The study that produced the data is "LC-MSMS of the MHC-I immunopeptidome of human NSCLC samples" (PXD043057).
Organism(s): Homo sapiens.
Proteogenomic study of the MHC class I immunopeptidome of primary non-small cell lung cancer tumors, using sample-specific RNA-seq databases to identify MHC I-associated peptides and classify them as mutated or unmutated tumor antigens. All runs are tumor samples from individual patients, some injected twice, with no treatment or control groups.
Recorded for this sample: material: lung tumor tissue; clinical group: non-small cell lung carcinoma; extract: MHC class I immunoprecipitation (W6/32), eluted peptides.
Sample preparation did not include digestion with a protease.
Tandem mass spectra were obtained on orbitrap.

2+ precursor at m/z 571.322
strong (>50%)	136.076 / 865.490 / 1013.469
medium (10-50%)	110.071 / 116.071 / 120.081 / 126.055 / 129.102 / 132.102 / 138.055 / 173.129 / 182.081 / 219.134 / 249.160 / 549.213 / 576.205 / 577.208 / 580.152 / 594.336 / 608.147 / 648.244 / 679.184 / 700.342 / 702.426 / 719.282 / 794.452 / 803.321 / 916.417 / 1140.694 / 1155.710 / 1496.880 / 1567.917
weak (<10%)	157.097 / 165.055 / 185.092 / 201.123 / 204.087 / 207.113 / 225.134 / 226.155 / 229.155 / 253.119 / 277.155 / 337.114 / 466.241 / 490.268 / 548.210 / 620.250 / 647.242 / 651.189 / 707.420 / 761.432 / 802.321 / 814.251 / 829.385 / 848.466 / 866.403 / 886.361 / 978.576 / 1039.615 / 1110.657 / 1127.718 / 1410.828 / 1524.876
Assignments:
182.081  y1
466.241  y3
594.336  y4
707.420  y5
794.452  y6
865.490  y7
978.576  y8
277.155  b2
848.466  y7-NH3
249.160  a2
136.076  immonium Y
First choice: YIASLKQRY 0.99
Mods: none
Share of listed intensity explained: 30%
Bonds covered: 7 of 8
Taxon: Homo sapiens
Observed mass: 1140.629 Da
Residues whose order the peaks leave open: Q7-R8